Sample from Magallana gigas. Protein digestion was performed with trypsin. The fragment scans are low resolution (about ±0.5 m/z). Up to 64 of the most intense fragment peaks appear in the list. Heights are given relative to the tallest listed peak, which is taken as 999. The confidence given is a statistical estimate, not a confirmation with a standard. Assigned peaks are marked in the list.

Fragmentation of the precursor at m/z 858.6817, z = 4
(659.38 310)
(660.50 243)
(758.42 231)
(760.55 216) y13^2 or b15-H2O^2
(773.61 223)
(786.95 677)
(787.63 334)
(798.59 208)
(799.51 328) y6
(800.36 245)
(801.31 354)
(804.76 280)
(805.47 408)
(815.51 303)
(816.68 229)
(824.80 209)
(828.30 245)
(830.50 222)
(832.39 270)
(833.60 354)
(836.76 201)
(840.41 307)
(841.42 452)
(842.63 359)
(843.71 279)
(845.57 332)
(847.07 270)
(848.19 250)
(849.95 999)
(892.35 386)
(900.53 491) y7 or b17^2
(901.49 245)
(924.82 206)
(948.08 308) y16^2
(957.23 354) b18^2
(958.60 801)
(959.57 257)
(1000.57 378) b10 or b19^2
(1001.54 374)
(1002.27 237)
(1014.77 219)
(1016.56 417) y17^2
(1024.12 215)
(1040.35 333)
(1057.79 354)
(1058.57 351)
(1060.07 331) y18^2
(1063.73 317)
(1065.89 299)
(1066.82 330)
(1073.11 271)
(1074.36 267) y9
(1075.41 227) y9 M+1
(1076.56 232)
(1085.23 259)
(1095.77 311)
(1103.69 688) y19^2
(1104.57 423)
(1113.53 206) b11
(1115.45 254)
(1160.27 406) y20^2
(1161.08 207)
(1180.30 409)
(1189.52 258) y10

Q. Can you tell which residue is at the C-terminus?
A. Residue: lysine (K).

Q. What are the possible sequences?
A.
  TDVDKTVLAGLLSSHYVLSDKDSSTYMFNPK: very strong

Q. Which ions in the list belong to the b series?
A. b11 and b18.

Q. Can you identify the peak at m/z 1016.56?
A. Peak m/z 1016.56 -> y17^2: the last 17 residues (HYVLSDKDSSTYMFNPK), charge 2+.

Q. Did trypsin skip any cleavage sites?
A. No cut occurred after K5 and K21, so the count is 2.

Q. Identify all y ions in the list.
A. y6, y9, y10, y16, y17, y18, y19 and y20.